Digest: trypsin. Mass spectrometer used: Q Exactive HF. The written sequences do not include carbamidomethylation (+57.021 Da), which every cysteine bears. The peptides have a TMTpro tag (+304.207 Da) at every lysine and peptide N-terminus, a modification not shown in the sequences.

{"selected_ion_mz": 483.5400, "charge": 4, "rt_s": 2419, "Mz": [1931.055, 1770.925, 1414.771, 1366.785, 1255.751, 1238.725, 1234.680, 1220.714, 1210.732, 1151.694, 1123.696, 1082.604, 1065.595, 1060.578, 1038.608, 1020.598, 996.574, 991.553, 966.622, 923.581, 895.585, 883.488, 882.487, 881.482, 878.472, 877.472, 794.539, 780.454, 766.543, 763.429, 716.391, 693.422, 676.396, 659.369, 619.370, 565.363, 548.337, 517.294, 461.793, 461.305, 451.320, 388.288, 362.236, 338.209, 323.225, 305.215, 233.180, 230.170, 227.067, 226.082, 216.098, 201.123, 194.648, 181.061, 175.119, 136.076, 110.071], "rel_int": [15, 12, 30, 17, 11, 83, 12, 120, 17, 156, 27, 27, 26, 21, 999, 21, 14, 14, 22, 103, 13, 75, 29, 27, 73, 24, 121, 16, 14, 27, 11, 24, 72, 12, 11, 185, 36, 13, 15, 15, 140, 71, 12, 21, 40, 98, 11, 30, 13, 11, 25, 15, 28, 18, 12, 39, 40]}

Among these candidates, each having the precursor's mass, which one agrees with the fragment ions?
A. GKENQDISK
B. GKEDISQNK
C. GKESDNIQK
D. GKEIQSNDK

It is B, GKEDISQNK.

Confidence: secure
Peak identities:
int(IS) 201.123
int(SQ) 216.098
cleaved tag 305.215
b1 362.236
y1 451.320
y2-NH3 548.337
y2 565.363
y3-NH3 676.396
y3 693.422
y4-NH3 763.429
a2 766.543
y4 780.454
b2 794.539
a3 895.585
b3 923.581
b4-H2O 1020.598
b4 1038.608
a5 1123.696
b5 1151.694
a6 1210.732
b6-H2O 1220.714
b6 1238.725
b7 1366.785